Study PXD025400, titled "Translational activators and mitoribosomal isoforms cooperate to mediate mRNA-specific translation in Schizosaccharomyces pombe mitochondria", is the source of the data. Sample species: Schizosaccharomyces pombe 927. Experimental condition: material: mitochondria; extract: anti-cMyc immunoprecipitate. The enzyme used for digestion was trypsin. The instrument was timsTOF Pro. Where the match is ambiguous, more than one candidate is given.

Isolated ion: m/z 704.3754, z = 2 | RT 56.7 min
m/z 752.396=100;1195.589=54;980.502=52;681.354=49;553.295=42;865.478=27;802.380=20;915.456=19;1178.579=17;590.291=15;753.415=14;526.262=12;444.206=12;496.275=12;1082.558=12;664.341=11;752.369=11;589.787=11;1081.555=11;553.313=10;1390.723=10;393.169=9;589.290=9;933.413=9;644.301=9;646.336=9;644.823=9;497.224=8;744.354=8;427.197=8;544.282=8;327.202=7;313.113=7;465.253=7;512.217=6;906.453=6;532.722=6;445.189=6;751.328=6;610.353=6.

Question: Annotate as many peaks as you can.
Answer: 752.396 y7 | 1195.589 y11 | 980.502 y9 | 681.354 y6 | 553.295 y5 | 865.478 y8 | 1178.579 y11-NH3 | 590.291 y11-NH3²⁺ 13C | 444.206 internal INTD | 496.275 y4 | 1082.558 y10 13C | 589.787 y11-NH3²⁺ | 1081.555 y10 | 589.290 y11-H2O²⁺ | 646.336 y12-NH3²⁺ | 327.202 b3

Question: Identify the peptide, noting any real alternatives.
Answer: VINTDIAQGSYVK
Confidence: confident, 99%
Also possible: none

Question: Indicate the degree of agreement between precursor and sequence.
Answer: The error is -3.1 ppm relative to the theoretical m/z of 704.3775.

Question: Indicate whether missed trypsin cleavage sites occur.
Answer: It has none.

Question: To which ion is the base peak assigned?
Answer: The peak at m/z 752.396 belongs to y7, i.e. the last 7 residues (AQGSYVK), charge 1+.